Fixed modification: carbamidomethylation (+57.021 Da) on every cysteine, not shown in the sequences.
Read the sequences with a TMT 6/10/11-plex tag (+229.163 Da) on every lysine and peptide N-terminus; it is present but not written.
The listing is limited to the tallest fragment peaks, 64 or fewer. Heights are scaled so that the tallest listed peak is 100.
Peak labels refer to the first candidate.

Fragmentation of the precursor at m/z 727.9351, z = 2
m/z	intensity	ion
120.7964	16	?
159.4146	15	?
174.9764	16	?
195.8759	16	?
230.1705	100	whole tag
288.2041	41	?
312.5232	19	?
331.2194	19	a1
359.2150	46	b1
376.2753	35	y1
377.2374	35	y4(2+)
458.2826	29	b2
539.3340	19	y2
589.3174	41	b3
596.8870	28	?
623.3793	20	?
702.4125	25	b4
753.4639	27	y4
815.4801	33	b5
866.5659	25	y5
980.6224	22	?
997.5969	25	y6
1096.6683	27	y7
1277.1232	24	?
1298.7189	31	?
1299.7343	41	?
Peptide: EVMLLTYK
Probability: 0.99
Precursor error: -4.4 ppm; Intensity explained: 63%; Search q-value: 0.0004; Source protein: Diacylglycerol kinase iota (Dgki, D3YWQ0); Location: 661-668; Precursor neutral mass: 1453.856 Da; Order not shown by the fragments: none

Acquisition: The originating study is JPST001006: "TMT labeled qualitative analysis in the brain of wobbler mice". Taxon: Mus musculus. Brain proteins digested, TMT-labelled, pooled, high-pH reversed-phase fractionated; LC-MS/MS on Q Exactive. The sample: material: brain; tmt mix: wobbler and wild type; fraction: 5. The sample was digested using trypsin. These spectra were measured on Q Exactive.